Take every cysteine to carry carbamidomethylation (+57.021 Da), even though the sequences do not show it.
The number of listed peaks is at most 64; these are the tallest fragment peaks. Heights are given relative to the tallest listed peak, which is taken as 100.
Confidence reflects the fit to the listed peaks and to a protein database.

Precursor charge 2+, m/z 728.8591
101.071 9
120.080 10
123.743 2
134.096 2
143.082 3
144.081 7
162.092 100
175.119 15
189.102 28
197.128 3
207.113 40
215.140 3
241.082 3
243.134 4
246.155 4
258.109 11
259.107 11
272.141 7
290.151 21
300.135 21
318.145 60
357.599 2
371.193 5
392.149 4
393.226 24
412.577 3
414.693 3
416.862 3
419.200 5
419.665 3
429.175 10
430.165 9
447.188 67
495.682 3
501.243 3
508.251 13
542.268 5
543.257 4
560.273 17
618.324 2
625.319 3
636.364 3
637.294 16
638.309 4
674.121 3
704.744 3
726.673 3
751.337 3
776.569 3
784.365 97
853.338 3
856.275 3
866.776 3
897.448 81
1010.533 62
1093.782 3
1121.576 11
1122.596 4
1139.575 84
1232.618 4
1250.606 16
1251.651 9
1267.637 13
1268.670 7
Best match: [+42.0106]-FQELIFEDFAR
Conf.: confident, 99%
Modifications: acetylation on the N-terminus
Molecular formula: C69H97N15O20
Error: +0.1 ppm
Bonds covered: 10 of 10
Source protein: Protein Niban 2 (NIBAN2, Q96TA1)
Residues: 519-529
Organism: Homo sapiens
Observed mass: 1455.704 Da
Peaks accounted for:
ion	m/z
imm Q	101.071
imm F	120.080
a1	162.092
y1	175.119
EL-28 internal	215.140
EL internal	243.134
y2	246.155
QE internal	258.109
a2	290.151
b2-18	300.135
b2	318.145
QEL internal	371.193
y3	393.226
b3-18	429.175
b3-17	430.165
b3	447.188
y4	508.251
b4	560.273
y10-18^2+	625.319
y5	637.294
y6	784.365
y7	897.448
y8	1010.533
y9	1139.575
y10-17	1250.606
y10	1267.637

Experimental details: In terms of species, the sample is from Homo sapiens. Digestion of the proteins employed trypsin. These are HCD spectra.